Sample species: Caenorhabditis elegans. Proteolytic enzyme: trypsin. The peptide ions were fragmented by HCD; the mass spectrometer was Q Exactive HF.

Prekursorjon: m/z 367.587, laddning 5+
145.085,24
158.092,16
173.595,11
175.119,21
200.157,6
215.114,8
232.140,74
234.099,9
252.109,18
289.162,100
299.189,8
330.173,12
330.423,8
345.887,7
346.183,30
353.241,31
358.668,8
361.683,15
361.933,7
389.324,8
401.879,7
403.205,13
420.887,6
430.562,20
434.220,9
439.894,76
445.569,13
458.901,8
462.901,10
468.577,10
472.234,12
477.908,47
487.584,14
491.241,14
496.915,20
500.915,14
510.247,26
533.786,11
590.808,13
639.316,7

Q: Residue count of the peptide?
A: The peptide is 19 residues long.

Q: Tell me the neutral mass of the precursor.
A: M = (m/z − 1.00728) × 5 = 1832.899 Da.

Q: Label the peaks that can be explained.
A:
175.119,y1
232.140,y2
289.162,y3
145.085,y3++
346.183,y4
173.595,y4++
403.205,y5
252.109,b3
358.668,b7++
420.887,b12+++
439.894,b13+++
477.908,b14+++
496.915,b15+++
158.092,y1-NH3
215.114,y2-NH3
234.099,b3-H2O

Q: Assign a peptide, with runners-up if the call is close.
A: GGHNHGRPPRPPGNGGGGR
Confidence: 0.99
Alternatives: none in contention

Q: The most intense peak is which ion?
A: mz=289.162; ion=y3; description=the last 3 residues (GGR), charge 1+

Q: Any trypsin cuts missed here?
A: Zero missed sites.